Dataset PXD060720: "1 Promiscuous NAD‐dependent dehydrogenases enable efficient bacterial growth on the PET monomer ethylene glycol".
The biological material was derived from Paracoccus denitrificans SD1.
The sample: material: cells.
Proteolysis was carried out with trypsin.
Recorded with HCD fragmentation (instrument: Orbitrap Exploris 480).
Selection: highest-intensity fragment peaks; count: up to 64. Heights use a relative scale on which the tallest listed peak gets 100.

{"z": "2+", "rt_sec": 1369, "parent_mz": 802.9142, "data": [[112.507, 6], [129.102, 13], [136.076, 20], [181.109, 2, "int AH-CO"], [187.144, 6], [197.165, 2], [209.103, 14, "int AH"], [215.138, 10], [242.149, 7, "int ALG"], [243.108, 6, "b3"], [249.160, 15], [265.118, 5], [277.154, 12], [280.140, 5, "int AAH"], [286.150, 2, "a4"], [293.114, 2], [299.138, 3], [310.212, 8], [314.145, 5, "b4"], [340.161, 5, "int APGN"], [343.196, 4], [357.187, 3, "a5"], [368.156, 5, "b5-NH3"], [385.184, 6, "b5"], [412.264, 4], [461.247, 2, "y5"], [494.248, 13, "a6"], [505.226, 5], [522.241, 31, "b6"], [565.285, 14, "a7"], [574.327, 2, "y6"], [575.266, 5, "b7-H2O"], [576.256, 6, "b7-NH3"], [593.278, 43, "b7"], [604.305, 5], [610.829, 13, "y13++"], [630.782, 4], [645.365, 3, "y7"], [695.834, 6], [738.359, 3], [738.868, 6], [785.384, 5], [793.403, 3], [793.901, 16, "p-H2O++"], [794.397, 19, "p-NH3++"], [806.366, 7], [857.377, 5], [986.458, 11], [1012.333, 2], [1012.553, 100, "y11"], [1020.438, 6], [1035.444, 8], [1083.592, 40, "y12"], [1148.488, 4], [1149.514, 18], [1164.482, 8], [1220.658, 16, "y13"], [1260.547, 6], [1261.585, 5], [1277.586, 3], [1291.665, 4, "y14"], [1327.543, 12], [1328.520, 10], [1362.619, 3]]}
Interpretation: AGNAAHAPGNVALGAGTR (90%)
Modifications: none | Chemical formula: C66H109N25O22 | Error: -2.5 ppm | Share of listed intensity explained: 60% | Protein match: Pyrrolo-quinoline quinone (Pden_2426, A1B4R9) | Residues: 70-87 | Order not shown by the fragments: A1-N3, P8-V11, G14-R18